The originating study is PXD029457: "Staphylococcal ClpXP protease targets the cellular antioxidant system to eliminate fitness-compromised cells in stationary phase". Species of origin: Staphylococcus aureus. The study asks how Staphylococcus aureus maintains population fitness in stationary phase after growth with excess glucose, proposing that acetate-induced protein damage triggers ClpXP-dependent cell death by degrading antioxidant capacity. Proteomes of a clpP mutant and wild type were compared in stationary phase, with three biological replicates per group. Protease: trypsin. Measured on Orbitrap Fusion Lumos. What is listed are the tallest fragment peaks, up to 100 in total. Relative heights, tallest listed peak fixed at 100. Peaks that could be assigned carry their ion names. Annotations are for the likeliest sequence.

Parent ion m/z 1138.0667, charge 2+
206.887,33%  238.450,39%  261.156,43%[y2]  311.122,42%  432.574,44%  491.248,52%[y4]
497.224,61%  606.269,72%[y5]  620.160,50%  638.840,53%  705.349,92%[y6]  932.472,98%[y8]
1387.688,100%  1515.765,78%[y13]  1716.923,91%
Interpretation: MGGNTVTVQNLEVVQVDTENK
Reliability: fairly confident
Modified residues: none
Chemical formula: C94H159N27O36S
Calculated mass: 2274.1162 Da
Mass error: +1.2 ppm
Share of listed intensity explained: 46%
Source protein: Large ribosomal subunit protein uL3 (rplC, P60448)
Protein's organism: Staphylococcus aureus
Observed mass: 2274.119 Da
Order not shown by the fragments: M1-V8, Q9-V13, V14-Q15, T18-E19, N20-K21